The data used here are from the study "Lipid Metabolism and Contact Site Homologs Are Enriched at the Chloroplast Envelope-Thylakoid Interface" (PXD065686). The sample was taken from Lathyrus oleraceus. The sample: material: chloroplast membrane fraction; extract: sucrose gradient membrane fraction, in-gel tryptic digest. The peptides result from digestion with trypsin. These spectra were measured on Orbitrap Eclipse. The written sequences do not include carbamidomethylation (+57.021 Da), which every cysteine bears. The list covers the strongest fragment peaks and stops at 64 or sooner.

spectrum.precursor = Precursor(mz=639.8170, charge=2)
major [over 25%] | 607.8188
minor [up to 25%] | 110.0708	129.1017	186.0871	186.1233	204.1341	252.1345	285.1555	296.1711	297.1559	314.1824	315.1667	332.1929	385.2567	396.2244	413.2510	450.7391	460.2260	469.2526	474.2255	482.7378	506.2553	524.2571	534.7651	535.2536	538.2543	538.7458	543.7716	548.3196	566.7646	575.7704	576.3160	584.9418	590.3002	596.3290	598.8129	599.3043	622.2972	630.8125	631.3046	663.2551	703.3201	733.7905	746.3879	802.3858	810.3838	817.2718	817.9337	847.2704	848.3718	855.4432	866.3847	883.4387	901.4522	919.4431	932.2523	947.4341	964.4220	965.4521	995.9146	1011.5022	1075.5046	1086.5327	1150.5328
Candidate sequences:
  KGQVYSM[Oxidation]HQGK: 0.99
PTMs: oxidation on M7
Molecular formula: C54H87N17O17S
Calculated mass: 1277.6187 Da
Cleavages seen: 9 of 10
Protein match: Outer envelope protein 80 (KIW84_057916, A0A9D4X4X6)
Residues: 318-328
Taxon: Pisum sativum
Measured neutral mass: 1277.619 Da
Stretches of unproven order: S6-M7
Assignments:
204.1341,y2
332.1929,y3
469.2526,y4
703.3201,y6
866.3847,y7
965.4521,y8
1150.5328,y10
575.7704,y10(2+)
186.1233,b2
314.1824,b3
413.2510,b4
576.3160,b5
810.3838,b7
947.4341,b8
474.2255,b8(2+)
1075.5046,b9
538.2543,b9(2+)
566.7646,b10(2+)
129.1017,y1-18
315.1667,y3-17
802.3858,y7-64
848.3718,y7-18
901.4522,y8-64
538.7458,y9-17(2+)
1086.5327,y10-64
543.7716,y10-64(2+)
296.1711,b3-18
297.1559,b3-17
396.2244,b4-17
746.3879,b7-64
883.4387,b8-64
1011.5022,b9-64
385.2567,a4
548.3196,a5
919.4431,a8
607.8188,precursor-64(2+)
630.8125,precursor-18(2+)
631.3046,precursor-17(2+)
186.0871,int GQ
285.1555,int GQV
110.0708,Imm-H